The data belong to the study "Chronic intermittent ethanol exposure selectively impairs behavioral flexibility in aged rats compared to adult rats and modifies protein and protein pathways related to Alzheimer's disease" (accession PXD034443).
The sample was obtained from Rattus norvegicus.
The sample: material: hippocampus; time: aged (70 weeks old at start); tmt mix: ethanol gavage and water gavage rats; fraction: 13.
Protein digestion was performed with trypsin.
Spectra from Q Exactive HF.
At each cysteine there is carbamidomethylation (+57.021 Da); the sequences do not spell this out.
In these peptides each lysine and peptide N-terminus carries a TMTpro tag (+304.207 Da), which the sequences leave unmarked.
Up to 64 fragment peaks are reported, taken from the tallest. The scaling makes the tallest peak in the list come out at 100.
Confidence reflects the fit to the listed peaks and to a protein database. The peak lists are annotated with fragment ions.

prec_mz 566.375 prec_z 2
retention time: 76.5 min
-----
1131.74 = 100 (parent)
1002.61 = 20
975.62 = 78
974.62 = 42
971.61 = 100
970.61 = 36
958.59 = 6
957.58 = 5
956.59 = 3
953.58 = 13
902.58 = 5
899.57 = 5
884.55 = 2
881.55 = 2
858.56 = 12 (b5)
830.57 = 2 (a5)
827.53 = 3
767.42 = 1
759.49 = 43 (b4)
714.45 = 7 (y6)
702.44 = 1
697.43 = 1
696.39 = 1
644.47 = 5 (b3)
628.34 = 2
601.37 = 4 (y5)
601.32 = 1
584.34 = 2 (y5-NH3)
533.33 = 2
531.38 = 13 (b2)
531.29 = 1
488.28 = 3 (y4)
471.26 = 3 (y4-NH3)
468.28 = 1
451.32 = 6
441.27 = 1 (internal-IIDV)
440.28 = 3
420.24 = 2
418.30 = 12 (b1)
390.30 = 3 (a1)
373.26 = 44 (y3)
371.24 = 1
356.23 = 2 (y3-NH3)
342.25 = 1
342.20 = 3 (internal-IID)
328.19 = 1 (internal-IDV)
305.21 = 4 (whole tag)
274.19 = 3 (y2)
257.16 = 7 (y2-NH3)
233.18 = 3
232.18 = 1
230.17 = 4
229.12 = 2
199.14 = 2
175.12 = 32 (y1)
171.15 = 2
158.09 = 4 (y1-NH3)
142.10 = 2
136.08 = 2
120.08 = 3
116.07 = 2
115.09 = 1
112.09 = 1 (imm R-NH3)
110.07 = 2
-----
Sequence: LIIDVVR
Assignment confidence: 99%
Modified residues: only the fixed ones
Explained intensity: 46%
Backbone bonds with an ion: 6 of 6
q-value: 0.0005